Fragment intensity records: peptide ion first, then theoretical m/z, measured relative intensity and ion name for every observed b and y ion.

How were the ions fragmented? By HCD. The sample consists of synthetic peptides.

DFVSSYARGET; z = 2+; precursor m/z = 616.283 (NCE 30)
120.066 -> I=50 (y1)
263.103 -> I=849 (b2)
362.171 -> I=150 (b3)
449.203 -> I=40 (b4)
462.231 -> I=40 (y4)
485.235 -> I=10 (y9(2+))
533.268 -> I=130 (y5)
696.331 -> I=160 (y6)
783.363 -> I=310 (y7)
870.395 -> I=999 (y8)
926.437 -> I=20 (b8)
969.464 -> I=270 (y9)
1112.501 -> I=30 (b10)

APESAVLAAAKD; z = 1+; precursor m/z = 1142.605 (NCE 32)
262.140 -> I=190 (y2)
298.140 -> I=170 (b3)
333.177 -> I=160 (y3)
385.172 -> I=729 (b4)
404.214 -> I=150 (y4)
456.209 -> I=719 (b5)
475.251 -> I=410 (y5)
555.277 -> I=999 (b6)
588.335 -> I=509 (y6)
668.361 -> I=889 (b7)
687.404 -> I=160 (y7)
739.398 -> I=589 (b8)
810.436 -> I=370 (b9)
881.473 -> I=190 (b10)

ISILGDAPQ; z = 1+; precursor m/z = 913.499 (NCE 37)
147.076 -> I=170 (y1)
201.123 -> I=180 (b2)
244.129 -> I=999 (y2)
314.207 -> I=90 (b3)
315.166 -> I=80 (y3)
427.292 -> I=10 (b4)

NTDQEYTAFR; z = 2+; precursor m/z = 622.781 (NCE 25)
175.119 -> I=170 (y1)
216.098 -> I=939 (b2)
322.187 -> I=240 (y2)
331.125 -> I=150 (b3)
393.224 -> I=320 (y3)
457.722 -> I=90 (y7(2+))
459.183 -> I=120 (b4)
494.272 -> I=589 (y4)
515.235 -> I=50 (y8(2+))
565.759 -> I=160 (y9(2+))
588.226 -> I=170 (b5)
657.336 -> I=879 (y5)
751.289 -> I=30 (b6)
786.378 -> I=669 (y6)
852.337 -> I=20 (b7)
914.437 -> I=509 (y7)
1029.464 -> I=999 (y8)
1130.511 -> I=30 (y9)

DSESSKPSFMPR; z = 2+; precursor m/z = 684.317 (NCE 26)
175.119 -> I=30 (y1)
203.066 -> I=30 (b2)
272.172 -> I=80 (y2)
332.109 -> I=70 (b3)
403.212 -> I=30 (y3)
419.141 -> I=80 (b4)
431.734 -> I=60 (y7(2+))
475.250 -> I=30 (y8(2+))
506.173 -> I=40 (b5)
518.766 -> I=210 (y9(2+))
583.287 -> I=70 (y10(2+))
626.803 -> I=350 (y11(2+))
634.268 -> I=50 (b6)
637.313 -> I=30 (y5)
734.365 -> I=999 (y6)
862.460 -> I=130 (y7)
949.492 -> I=100 (y8)
1036.524 -> I=90 (y9)
1096.462 -> I=30 (b10)
1165.567 -> I=20 (y10)

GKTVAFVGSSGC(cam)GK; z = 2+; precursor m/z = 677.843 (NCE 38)
147.113 -> I=150 (y1)
186.124 -> I=889 (b2)
204.134 -> I=250 (y2)
287.171 -> I=370 (b3)
364.165 -> I=320 (y3)
386.240 -> I=80 (b4)
421.186 -> I=360 (y4)
457.277 -> I=60 (b5)
508.218 -> I=370 (y5)
595.250 -> I=290 (y6)
652.272 -> I=999 (y7)
751.340 -> I=519 (y8)
898.409 -> I=450 (y9)
969.446 -> I=509 (y10)
1068.514 -> I=160 (y11)
1169.562 -> I=110 (y12)

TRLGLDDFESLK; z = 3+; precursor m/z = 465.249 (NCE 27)
147.113 -> I=310 (y1)
258.156 -> I=260 (b2)
260.197 -> I=130 (y2)
312.174 -> I=120 (y5(2+))
328.690 -> I=140 (b6(2+))
347.229 -> I=500 (y3)
371.240 -> I=130 (b3)
386.203 -> I=100 (b7(2+))
428.262 -> I=999 (b4)
476.271 -> I=839 (y4)
541.346 -> I=819 (b5)
623.340 -> I=779 (y5)
646.846 -> I=30 (y11(2+))
656.373 -> I=410 (b6)
738.367 -> I=679 (y6)
771.400 -> I=769 (b7)
853.394 -> I=609 (y7)
918.468 -> I=60 (b8)

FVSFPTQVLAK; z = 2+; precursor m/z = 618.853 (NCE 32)
147.113 -> I=40 (y1)
218.150 -> I=60 (y2)
247.144 -> I=559 (b2)
331.234 -> I=100 (y3)
334.176 -> I=220 (b3)
378.734 -> I=270 (y7(2+))
430.302 -> I=100 (y4)
452.269 -> I=40 (y8(2+))
558.361 -> I=60 (y5)
659.409 -> I=80 (y6)
756.461 -> I=999 (y7)
903.530 -> I=180 (y8)
990.562 -> I=809 (y9)
1089.630 -> I=40 (y10)

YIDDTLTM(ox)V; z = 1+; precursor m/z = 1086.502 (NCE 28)
265.122 -> I=589 (y2)
277.155 -> I=250 (b2)
366.169 -> I=999 (y3)
392.182 -> I=210 (b3)
479.253 -> I=270 (y4)
507.209 -> I=430 (b4)
608.256 -> I=979 (b5)
721.340 -> I=400 (b6)
810.355 -> I=50 (y7)
822.388 -> I=320 (b7)
923.439 -> I=80 (y8)
969.423 -> I=150 (b8)